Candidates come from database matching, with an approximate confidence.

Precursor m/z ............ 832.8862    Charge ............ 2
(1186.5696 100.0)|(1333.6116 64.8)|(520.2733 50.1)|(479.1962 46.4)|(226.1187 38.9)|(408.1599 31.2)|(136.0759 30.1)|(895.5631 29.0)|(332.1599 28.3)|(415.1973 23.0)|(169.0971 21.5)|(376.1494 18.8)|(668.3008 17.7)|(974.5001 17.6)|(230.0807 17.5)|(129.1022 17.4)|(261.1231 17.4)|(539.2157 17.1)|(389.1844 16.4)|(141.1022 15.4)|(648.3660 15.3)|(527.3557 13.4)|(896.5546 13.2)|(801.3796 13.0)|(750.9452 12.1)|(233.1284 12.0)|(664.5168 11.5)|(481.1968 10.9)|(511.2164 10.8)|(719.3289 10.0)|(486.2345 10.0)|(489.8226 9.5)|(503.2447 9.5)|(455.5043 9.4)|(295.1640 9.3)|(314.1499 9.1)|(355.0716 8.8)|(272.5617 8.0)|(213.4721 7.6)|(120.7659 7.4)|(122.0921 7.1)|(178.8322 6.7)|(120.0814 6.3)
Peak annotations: y2 at 295.1640, y4 at 520.2733, y5 at 648.3660, y7 at 974.5001, y9 at 1186.5696, y10 at 1333.6116, b2 at 169.0971, b3 at 332.1599, b4 at 479.1962, y4-NH3 at 503.2447, b3-H2O at 314.1499, b4-CH4SO at 415.1973, a2 at 141.1022, PQ internal at 226.1187, PY-CO internal at 233.1284, PY internal at 261.1231, PDY internal at 376.1494, PQY internal at 389.1844, PYM[Oxidation] internal at 408.1599, PDYY internal at 539.2157, immonium Y at 136.0759
Peptide: APYM[Oxidation]PDYYKPQYL
Confidence: 99%
Modified residues: oxidation on M4; Formula: C80H109N15O22S; Calculated mass: 1663.7592 Da; Explained intensity: 70%; Cleavages seen: 7 of 12; Species: Homo sapiens; Order taken from the database: A1-P2, P5-D6, P10-Q11, Y12-L13

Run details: organism=Homo sapiens. Experimental condition: strain: C1R.B*07:02; material: B-lymphoblastoid cells; genotype: transfected with HLA-B*07:02; treatment: uninfected; extract: HLA class I peptides immunopurified with W6/32 antibody; fraction: pool 3. Protease digestion: not performed. For these measurements the instrument was Q Exactive.